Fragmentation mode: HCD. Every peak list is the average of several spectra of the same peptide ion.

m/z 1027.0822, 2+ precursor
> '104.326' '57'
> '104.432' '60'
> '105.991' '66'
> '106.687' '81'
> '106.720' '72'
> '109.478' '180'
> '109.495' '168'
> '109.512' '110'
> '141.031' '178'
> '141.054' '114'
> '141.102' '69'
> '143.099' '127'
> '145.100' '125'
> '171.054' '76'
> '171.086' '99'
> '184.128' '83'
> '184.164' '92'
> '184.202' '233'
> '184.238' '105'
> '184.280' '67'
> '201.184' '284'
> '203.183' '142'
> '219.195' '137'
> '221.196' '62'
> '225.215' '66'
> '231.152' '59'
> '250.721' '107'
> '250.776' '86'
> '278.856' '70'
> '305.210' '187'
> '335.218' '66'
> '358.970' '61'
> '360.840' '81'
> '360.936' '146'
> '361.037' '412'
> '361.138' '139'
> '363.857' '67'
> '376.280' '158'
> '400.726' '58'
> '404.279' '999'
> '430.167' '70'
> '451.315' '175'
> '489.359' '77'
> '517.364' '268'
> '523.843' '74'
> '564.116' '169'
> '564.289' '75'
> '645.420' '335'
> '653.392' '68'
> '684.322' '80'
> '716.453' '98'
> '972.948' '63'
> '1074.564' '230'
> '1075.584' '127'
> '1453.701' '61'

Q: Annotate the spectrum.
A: 451.315 is y1, 653.392 is y3, 404.279 is b1, 517.364 is b2, 645.420 is b3, 716.453 is b4, 1074.564 is b7, 376.280 is a1, 305.210 is whole tag, 1075.584 is b7 M+1

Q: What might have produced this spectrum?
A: [+304.2054]-VLQAQDDIVNAMK[+304.2054], probability 0.99

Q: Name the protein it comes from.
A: V-type proton ATPase subunit E1 (VHA-E1, Q39258), residues 81 to 93; the same sequence is also encoded elsewhere (other genes: 1).

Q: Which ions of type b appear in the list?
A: b1, b2, b3, b4 and b7.

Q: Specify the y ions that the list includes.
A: y1 and y3.

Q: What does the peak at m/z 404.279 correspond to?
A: At m/z 404.279 the ion is b1, which denotes the first residue (V), charge 1+.